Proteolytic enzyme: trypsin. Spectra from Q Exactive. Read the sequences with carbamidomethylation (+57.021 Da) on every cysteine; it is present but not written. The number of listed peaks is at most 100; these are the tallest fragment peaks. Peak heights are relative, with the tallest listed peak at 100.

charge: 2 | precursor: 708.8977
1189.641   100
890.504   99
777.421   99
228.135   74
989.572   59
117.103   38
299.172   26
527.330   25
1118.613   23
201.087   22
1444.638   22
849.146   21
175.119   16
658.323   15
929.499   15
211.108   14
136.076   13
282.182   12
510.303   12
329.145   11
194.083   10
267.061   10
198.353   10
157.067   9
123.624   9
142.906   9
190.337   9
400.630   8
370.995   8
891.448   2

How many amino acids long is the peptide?
Its length is 13 residues.

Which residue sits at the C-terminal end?
R = arginine.

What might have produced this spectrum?
VQAEVISYPAIAR, probability 99%

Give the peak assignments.
175.119 y1 +R
527.330 y5
777.421 y7 +SY
890.504 y8 +I
989.572 y9 +V
1118.613 y10 +E
1189.641 y11 +A
228.135 b2 +VQ
299.172 b3 +A
510.303 y5-NH3
211.108 b2-NH3
201.087 internal-AE
282.182 internal-PAI
329.145 internal-QAE
136.076 imm Y

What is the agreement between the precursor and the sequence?
+2.5 ppm, based on a calculated m/z of 708.8959.

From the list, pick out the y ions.
y1, y5, y7, y8, y9, y10 and y11.